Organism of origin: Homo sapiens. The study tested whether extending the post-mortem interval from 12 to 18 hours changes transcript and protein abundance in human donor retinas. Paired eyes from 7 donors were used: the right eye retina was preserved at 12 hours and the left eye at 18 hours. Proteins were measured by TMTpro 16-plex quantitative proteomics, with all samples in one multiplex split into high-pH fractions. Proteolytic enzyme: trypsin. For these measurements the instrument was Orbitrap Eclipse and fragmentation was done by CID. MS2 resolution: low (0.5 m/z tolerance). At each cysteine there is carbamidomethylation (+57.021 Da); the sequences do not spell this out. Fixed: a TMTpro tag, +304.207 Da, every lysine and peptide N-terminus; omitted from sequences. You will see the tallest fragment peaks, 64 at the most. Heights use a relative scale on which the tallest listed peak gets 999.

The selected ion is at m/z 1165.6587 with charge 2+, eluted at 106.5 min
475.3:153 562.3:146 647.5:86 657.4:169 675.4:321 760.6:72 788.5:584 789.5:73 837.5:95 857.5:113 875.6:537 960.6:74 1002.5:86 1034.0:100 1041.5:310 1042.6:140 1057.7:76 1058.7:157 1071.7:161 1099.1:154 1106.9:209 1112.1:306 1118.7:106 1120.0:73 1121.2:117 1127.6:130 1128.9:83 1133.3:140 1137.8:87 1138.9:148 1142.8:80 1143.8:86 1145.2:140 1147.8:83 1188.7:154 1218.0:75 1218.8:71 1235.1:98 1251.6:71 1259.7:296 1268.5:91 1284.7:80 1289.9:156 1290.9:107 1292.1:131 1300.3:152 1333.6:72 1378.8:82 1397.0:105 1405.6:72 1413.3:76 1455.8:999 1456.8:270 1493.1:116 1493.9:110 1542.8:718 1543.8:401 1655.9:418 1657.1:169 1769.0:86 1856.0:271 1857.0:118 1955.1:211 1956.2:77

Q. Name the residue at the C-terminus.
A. It is arginine (R).

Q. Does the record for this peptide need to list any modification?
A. None.

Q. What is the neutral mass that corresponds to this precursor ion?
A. Result 2329.303 Da; calc: (m/z − 1.00728) × 2.

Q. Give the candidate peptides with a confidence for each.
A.
#1 AVSLLSPVAFGFGTEYLVR, 0.99

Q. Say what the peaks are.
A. 475.3 is b2, 562.3 is b3, 647.5 is a4, 657.4 is b4-H2O, 675.4 is b4, 760.6 is a5, 788.5 is b5, 789.5 is b5 iso1, 837.5 is y7, 857.5 is b6-H2O, 875.6 is b6, 1041.5 is y9, 1042.6 is y9 iso1, 1071.7 is b8, 1142.8 is b9, 1188.7 is y10, 1259.7 is y11, 1289.9 is b10, 1290.9 is b10 iso1, 1455.8 is y13, 1456.8 is y13 iso1, 1493.9 is b12, 1542.8 is y14, 1543.8 is y14 iso1, 1655.9 is y15, 1657.1 is y15 iso1, 1769.0 is y16, 1856.0 is y17, 1857.0 is y17 iso1, 1955.1 is y18, 1956.2 is y18 iso1

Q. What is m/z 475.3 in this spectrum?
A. m/z 475.3 corresponds to b2, i.e. the first 2 residues (AV), charge 1+.

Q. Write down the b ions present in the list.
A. b2, b3, b4, b5, b6, b8, b9, b10 and b12.

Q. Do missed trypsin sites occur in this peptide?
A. There are none.

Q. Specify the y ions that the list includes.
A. y7, y9, y10, y11, y13, y14, y15, y16, y17 and y18.